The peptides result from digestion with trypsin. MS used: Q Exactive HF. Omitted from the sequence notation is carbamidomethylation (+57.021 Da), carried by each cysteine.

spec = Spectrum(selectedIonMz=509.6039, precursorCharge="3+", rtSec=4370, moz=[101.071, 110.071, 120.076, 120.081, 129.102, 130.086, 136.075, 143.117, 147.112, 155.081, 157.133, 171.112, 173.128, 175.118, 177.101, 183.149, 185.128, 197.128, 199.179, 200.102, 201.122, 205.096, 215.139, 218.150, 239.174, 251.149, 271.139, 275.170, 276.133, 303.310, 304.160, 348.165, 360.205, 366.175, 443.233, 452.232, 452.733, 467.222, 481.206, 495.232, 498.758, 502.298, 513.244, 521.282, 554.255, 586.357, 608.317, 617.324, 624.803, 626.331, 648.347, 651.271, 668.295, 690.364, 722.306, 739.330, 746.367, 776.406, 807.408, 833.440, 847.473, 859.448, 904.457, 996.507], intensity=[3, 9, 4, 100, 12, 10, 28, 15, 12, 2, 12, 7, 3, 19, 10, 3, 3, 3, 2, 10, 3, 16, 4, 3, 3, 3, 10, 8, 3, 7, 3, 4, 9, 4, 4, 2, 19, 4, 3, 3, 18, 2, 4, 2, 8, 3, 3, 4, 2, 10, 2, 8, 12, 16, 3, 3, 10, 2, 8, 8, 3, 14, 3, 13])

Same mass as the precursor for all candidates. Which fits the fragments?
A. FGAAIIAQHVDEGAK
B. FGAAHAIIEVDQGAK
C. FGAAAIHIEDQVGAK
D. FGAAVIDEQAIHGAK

Select C (FGAAAIHIEDQVGAK).

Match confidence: almost certain
Matched peaks: 120.081 Imm-F | 498.758 y9++ | 690.364 y14++ | 205.096 b2+ | 859.448 y8+ | 996.507 y9+ | 147.112 y1+ | 129.102 y1-H2O+ | 157.133 AI-CO internal | 626.331 y12++ | 271.139 GAAA internal | 177.101 a2+ | 200.102 GAA internal | 130.086 y1-NH3+ | 746.367 y7+ | 110.071 Imm-H | 275.170 y3+ | 617.324 y6+ | 218.150 y2+ | 276.133 b3+ | 185.128 AI internal | 101.071 Imm-Q | 201.122 y2-NH3+ | 251.149 IH internal | 502.298 y5+